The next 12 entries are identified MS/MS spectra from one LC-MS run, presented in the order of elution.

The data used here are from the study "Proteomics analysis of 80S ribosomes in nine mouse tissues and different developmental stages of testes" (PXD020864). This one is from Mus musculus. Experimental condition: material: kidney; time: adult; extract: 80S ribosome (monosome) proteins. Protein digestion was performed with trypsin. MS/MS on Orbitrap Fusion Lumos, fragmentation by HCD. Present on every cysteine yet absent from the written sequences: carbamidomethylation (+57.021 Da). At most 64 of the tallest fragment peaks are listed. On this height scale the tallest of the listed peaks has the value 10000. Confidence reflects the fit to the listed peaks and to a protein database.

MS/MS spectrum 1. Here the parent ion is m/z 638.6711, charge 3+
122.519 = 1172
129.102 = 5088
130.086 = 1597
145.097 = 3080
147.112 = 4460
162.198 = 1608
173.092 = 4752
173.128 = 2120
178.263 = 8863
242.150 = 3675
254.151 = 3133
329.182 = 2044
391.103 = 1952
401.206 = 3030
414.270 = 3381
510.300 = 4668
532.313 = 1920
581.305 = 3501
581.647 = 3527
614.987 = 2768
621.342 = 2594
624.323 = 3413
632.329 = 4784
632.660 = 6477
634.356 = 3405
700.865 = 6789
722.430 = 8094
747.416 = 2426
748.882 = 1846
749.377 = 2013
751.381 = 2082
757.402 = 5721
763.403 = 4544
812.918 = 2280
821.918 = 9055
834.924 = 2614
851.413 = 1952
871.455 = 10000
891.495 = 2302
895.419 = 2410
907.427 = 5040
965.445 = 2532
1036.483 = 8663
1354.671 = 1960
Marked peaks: y(1) (147.112), y(4) (414.270), y(6) (634.356), y(7) (763.403), y(8) (891.495), y(9)++ (510.300), y(11)++ (632.329), y(12)++ (700.865), y(13)++ (757.402), y(14)++ (821.918), y(15)++ (871.455), y(15)+++ (581.305), y(16)+++ (614.987), b(2) (173.092), b(4) (401.206), b(8) (895.419), b(15)++ (834.924), y(1)-H2O (129.102), y(1)-NH3 (130.086), y(13)-NH3++ (748.882), y(14)-H2O++ (812.918), b(3)-H2O (254.151), a(2) (145.097), precursor-H2O+++ (632.660), y(13)-NH3++ isotope (749.377)
Best hit: ATVELHEDKKEGYPAVK
Assignment confidence: confident
Competing matches: none

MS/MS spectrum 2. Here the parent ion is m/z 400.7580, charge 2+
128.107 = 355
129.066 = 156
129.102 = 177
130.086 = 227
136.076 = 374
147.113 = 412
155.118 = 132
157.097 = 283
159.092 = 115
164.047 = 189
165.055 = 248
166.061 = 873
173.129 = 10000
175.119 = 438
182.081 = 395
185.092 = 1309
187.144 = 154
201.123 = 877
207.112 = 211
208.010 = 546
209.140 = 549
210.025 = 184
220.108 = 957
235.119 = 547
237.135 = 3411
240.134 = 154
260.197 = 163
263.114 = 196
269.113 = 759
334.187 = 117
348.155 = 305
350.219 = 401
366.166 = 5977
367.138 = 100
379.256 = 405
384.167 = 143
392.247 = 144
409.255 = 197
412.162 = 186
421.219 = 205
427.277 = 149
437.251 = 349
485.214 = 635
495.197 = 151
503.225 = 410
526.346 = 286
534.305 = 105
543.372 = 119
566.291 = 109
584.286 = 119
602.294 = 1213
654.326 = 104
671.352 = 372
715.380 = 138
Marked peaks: y(1) (175.119), y(4) (543.372), y(4)-NH3 (526.346), b(3)-H2O (240.134), precursor-NH3++ (392.247)
Best hit: GSLRVLR
Assignment confidence: fairly confident
Competing matches: none

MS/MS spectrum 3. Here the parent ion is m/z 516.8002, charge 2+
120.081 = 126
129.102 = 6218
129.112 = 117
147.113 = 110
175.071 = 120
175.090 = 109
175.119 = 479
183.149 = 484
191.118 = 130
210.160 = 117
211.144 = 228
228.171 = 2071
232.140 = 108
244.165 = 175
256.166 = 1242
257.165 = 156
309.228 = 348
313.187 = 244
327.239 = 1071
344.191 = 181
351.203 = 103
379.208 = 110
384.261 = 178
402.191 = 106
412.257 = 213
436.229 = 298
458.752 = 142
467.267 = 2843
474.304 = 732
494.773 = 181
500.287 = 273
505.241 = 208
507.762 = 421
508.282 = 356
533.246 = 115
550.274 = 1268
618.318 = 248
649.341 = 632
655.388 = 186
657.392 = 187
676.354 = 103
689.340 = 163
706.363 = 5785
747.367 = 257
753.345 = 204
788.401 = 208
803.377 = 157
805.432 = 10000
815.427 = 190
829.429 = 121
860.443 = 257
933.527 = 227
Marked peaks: y(1) (175.119), y(2) (232.140), y(3) (379.208), y(4) (436.229), y(5) (550.274), y(6) (649.341), y(7) (706.363), y(8) (805.432), y(9) (933.527), y(9)++ (467.267), b(2) (228.171), b(3) (327.239), b(4) (384.261), y(5)-NH3 (533.246), y(7)-NH3 (689.340), y(8)-NH3 (788.401), y(9)-NH3++ (458.752), b(2)-H2O (210.160), b(2)-NH3 (211.144), b(3)-H2O (309.228), int VGV (256.166), immonium F (120.081), immonium R (129.112)
Best hit: VKVGVNGFGR
Assignment confidence: confident
Competing matches: none

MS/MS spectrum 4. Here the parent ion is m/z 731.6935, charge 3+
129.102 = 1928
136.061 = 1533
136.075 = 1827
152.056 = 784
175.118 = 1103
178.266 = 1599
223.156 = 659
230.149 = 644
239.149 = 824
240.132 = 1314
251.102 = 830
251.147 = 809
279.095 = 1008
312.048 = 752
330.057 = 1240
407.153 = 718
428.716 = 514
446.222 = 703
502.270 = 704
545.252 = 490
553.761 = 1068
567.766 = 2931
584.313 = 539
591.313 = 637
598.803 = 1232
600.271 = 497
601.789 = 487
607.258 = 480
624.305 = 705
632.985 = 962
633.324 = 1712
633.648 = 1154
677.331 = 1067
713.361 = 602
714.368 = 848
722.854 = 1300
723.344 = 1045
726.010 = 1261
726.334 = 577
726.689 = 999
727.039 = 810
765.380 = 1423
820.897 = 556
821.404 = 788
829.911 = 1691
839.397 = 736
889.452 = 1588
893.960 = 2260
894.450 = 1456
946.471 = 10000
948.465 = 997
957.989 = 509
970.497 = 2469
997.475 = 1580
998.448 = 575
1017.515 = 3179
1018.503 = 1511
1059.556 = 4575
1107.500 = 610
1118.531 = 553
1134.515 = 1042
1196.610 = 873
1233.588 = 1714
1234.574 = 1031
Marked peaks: y(1) (175.118), y(4) (502.270), y(8) (889.452), y(9) (946.471), y(10) (1059.556), y(11) (1196.610), y(11)++ (598.803), y(14)++ (765.380), y(15)++ (829.911), y(16)++ (893.960), y(17)++ (957.989), b(2) (279.095), b(3) (407.153), b(8) (997.475), b(9) (1134.515), b(9)++ (567.766), b(10)++ (624.305), y(6)-H2O (713.361), y(15)-H2O++ (820.897), y(15)-NH3++ (821.404), b(13)-H2O++ (722.854), b(13)-NH3++ (723.344), a(2) (251.102), precursor-NH3+++ (726.010), int LH-CO (223.156), int LH (251.147), immonium Y (136.075)
Best hit: YDQKEGYLHIGGTTQQAQR
Assignment confidence: confident
Competing matches: none

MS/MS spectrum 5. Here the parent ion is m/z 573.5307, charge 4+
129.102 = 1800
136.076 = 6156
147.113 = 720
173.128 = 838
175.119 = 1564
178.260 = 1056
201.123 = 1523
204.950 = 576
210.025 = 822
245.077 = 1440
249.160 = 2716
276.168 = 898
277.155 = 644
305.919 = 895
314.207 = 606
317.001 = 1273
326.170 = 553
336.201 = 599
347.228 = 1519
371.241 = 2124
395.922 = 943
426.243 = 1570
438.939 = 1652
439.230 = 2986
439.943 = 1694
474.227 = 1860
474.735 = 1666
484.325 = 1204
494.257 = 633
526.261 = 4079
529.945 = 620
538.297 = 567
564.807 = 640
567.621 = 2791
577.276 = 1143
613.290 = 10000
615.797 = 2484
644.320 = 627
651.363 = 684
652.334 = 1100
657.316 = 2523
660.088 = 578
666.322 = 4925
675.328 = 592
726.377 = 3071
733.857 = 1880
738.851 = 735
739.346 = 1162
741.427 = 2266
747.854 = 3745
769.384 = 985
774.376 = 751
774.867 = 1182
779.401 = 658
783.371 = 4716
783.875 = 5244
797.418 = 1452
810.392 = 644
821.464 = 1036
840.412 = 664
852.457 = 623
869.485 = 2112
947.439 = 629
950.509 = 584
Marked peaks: y(1) (175.119), y(2) (276.168), y(3) (439.230), y(4) (526.261), y(5) (613.290), y(6) (726.377), y(7) (797.418), b(8)++ (494.257), b(10)++ (615.797), b(11)++ (666.322), b(12)++ (747.854), b(13)++ (783.371), y(7)-H2O (779.401), b(11)-H2O++ (657.316), b(12)-H2O++ (738.851), b(12)-NH3++ (739.346), b(13)-H2O++ (774.376), b(13)-NH3++ (774.867), int IS-CO (173.128), int IS (201.123), immonium Y (136.076), b(13)++ isotope (783.875)
Best hit: KMNISRQEQDTYALSSYTR
Assignment confidence: confident
Competing matches: none
Probable co-eluting peptide: YLQQELPVR (2+, m/z 573.32): b(2) (277.155), y(3) (371.241), y(4) (484.325), y(6) (741.427), y(7) (869.485)

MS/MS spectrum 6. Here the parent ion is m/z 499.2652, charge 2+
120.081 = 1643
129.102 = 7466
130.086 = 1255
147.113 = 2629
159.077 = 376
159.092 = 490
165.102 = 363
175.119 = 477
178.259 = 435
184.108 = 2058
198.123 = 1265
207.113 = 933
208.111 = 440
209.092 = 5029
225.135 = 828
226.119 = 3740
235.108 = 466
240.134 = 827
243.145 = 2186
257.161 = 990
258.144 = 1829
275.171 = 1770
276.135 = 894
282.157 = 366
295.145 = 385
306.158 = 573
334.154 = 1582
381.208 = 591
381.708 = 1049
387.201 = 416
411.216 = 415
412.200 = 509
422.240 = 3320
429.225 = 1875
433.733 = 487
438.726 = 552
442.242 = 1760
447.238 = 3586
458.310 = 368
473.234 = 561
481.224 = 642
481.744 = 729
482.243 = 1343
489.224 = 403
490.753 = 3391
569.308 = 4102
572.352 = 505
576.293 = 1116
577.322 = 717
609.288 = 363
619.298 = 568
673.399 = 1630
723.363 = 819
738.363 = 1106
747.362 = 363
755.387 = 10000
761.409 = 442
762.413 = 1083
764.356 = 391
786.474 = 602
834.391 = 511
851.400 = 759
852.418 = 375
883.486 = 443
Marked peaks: y(1) (147.113), y(2) (275.171), y(3) (422.240), y(4) (569.308), y(5) (755.387), y(6) (883.486), y(6)++ (442.242), b(2) (243.145), b(3) (429.225), b(4) (576.293), b(5) (723.363), y(1)-H2O (129.102), y(1)-NH3 (130.086), y(2)-H2O (257.161), y(2)-NH3 (258.144), y(5)-NH3 (738.363), y(6)-NH3++ (433.733), b(2)-H2O (225.135), b(2)-NH3 (226.119), b(3)-H2O (411.216), b(3)-NH3 (412.200), b(6)-NH3 (834.391), precursor-NH3++ (490.753), int FQ (276.135), int FF (295.145), int WF-CO (306.158), int WF (334.154), int WFF (481.224), immonium F (120.081), immonium W (159.092)
Best hit: NKWFFQK
Assignment confidence: confident
Competing matches: none

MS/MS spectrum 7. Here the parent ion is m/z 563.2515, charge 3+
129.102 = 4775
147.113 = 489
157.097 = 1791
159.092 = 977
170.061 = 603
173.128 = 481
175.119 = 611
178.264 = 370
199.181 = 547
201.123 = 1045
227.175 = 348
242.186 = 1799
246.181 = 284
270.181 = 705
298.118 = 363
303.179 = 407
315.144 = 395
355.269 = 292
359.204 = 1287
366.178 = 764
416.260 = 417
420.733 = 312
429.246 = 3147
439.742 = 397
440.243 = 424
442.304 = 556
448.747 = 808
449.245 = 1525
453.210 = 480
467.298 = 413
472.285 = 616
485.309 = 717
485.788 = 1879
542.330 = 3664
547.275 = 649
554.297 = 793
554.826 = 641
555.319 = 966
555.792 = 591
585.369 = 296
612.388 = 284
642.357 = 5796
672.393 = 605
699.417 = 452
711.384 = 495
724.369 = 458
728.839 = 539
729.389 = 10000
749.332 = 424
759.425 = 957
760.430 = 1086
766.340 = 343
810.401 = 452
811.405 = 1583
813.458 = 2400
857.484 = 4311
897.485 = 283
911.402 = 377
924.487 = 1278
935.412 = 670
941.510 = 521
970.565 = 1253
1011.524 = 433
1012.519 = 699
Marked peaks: y(1) (175.119), y(7) (749.332), y(8) (935.412), y(13)++ (728.839), immonium W (159.092)
Best hit: ACDLGHVWACANASR
Assignment confidence: fairly confident
Competing matches: none

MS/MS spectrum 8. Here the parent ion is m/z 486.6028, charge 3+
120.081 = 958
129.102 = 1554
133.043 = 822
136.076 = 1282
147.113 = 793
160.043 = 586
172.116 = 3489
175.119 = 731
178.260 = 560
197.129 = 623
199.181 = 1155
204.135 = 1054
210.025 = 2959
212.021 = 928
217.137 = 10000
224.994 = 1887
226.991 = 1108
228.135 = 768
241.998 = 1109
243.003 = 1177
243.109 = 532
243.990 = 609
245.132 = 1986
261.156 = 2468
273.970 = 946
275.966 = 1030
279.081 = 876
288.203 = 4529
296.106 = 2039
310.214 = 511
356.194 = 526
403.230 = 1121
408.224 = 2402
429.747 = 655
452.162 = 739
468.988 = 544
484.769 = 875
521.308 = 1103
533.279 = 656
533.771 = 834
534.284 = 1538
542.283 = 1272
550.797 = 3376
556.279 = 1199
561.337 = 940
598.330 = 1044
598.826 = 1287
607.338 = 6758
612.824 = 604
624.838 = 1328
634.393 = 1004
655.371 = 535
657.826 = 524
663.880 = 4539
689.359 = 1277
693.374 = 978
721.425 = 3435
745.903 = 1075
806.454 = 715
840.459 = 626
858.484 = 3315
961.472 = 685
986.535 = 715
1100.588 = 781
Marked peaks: y(1) (147.113), y(2) (204.135), y(3) (261.156), y(4) (408.224), y(5) (521.308), y(6) (634.393), y(7) (721.425), y(8) (858.484), y(8)++ (429.747), y(9) (986.535), y(10) (1100.588), y(10)++ (550.797), y(11)++ (607.338), y(12)++ (663.880), b(2) (245.132), y(1)-H2O (129.102), y(9)-H2O++ (484.769), y(10)-NH3++ (542.283), y(11)-H2O++ (598.330), y(11)-NH3++ (598.826), y(12)-NH3++ (655.371), a(2) (217.137), int LN (228.135), int NQ (243.109), int LNQ (356.194), immonium F (120.081)
Best hit: MLLNQHSLLFGGK
Assignment confidence: confident
Competing matches: none

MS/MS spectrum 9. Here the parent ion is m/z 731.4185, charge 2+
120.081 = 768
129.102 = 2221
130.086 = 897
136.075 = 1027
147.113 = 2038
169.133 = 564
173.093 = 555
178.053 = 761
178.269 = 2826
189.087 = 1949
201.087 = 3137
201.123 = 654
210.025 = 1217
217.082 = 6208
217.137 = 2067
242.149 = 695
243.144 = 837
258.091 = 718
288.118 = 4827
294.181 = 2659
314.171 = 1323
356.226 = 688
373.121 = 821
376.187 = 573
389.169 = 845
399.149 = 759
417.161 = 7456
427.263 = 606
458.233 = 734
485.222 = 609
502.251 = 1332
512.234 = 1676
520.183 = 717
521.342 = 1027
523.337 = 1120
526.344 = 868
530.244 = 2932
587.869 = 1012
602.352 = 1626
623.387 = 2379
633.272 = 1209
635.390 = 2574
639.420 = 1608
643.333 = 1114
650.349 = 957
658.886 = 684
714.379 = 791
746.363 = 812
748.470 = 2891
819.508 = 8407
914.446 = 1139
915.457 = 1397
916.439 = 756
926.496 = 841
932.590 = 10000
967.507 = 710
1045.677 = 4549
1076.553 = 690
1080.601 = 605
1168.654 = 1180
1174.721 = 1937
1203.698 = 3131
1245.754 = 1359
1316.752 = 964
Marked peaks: y(1) (147.113), y(2) (294.181), y(4) (521.342), y(5) (635.390), y(6) (748.470), y(7) (819.508), y(8) (932.590), y(9) (1045.677), y(9)++ (523.337), y(10) (1174.721), y(10)++ (587.869), y(11) (1245.754), y(11)++ (623.387), b(2) (217.082), b(3) (288.118), b(4) (417.161), b(5) (530.244), b(6) (643.333), b(11) (1168.654), y(1)-H2O (129.102), y(1)-NH3 (130.086), b(4)-H2O (399.149), b(5)-H2O (512.234), a(2) (189.087), a(4) (389.169), a(5) (502.251), int EA-CO (173.093), int EA (201.087), int NK (243.144), int AEI (314.171), int INK (356.226), int AINK (427.263), immonium F (120.081)
Best hit: SEAEILAINKVFK
Assignment confidence: confident
Competing matches: none

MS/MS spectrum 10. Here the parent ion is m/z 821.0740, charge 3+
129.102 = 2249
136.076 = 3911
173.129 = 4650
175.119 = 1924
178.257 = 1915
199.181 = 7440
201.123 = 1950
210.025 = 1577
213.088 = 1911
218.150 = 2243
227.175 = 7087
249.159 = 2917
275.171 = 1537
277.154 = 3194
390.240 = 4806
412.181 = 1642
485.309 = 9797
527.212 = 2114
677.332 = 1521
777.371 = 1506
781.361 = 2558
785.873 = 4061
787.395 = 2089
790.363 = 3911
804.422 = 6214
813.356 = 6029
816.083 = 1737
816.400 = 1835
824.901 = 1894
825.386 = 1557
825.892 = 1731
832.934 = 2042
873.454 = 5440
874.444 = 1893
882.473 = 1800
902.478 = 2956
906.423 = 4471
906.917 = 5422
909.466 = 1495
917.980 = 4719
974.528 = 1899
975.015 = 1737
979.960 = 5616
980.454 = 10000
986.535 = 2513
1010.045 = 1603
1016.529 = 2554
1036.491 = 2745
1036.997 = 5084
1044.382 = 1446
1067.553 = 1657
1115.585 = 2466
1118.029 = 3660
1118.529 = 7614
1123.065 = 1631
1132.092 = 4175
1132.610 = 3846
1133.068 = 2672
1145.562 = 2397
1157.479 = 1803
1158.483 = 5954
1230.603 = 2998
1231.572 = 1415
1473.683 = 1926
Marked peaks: y(2) (275.171), y(5) (677.332), y(7) (902.478), y(8) (1016.529), y(9) (1145.562), y(13)++ (824.901), y(14)++ (906.423), y(15)++ (979.960), y(16)++ (1036.491), y(17)++ (1118.029), b(2) (227.175), b(3) (390.240), y(1)-H2O (129.102), b(4)-H2O (485.309), a(2) (199.181), immonium Y (136.076), y(14)++ isotope (906.917), y(15)++ isotope (980.454), y(16)++ isotope (1036.997), y(17)++ isotope (1118.529)
Best hit: ILYLFYEDMKENPKCEIQK
Assignment confidence: confident
Competing matches: none

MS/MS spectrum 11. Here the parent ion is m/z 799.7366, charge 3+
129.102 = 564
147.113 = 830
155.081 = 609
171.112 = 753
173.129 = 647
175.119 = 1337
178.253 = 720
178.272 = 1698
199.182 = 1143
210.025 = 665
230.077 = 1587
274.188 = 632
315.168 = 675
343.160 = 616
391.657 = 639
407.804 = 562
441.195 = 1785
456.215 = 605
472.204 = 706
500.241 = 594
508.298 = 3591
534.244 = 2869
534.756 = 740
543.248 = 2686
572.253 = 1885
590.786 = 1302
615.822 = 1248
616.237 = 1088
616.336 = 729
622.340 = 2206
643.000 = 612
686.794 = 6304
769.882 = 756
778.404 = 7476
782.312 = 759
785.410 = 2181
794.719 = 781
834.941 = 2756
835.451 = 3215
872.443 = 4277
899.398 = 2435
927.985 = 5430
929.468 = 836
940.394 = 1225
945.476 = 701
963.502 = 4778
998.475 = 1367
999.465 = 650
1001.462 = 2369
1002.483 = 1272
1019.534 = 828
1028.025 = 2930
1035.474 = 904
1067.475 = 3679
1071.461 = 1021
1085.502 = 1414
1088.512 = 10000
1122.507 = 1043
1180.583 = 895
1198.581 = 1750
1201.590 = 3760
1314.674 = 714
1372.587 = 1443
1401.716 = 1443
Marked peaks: y(1) (175.119), y(10)++ (615.822), y(13)++ (778.404), y(14)++ (834.941), y(15)++ (927.985), y(16)++ (963.502), y(17)++ (1028.025), b(3) (230.077), b(4) (343.160), b(5) (472.204), a(4) (315.168)
Best hit: DGGLEAWLPLDKQGRPESCLR
Assignment confidence: fairly confident
Competing matches: none

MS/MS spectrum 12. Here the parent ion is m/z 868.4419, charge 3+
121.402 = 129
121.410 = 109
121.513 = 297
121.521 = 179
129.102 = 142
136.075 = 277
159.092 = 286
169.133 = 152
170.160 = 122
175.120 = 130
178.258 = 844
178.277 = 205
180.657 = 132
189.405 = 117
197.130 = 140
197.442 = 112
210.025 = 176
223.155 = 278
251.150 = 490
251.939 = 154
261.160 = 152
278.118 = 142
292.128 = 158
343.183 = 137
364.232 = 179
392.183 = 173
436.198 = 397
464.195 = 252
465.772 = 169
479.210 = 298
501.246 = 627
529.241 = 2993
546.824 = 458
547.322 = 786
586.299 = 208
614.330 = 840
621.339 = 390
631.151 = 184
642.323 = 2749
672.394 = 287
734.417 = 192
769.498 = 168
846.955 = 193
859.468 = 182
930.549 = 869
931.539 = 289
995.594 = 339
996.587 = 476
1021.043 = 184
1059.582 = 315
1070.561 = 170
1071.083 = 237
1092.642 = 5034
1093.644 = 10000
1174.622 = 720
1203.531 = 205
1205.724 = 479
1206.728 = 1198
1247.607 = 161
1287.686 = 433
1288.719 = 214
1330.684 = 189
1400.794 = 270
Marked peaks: y(6) (621.339), y(7) (734.417), y(9) (930.549), y(9)++ (465.772), y(10) (1059.582), y(11) (1174.622), y(12) (1287.686), y(13) (1400.794), y(19)++ (1021.043), y(20)++ (1070.561), b(3) (278.118), b(4) (464.195), b(11) (1203.531), y(1)-H2O (129.102), a(4) (436.198), immonium Y (136.075), immonium W (159.092)
Best hit: YGGWVDQNSPVLLDEPVLGSMAKK
Assignment confidence: fairly confident
Competing matches: none
Probable co-eluting peptide: DYLHLPPEIVPATLR (2+, m/z 867.48): y(1) (175.120), b(3) (392.183), b(4) (529.241), b(5) (642.323), y(7) (769.498), y(9) (995.594), y(10) (1092.642), y(11) (1205.724)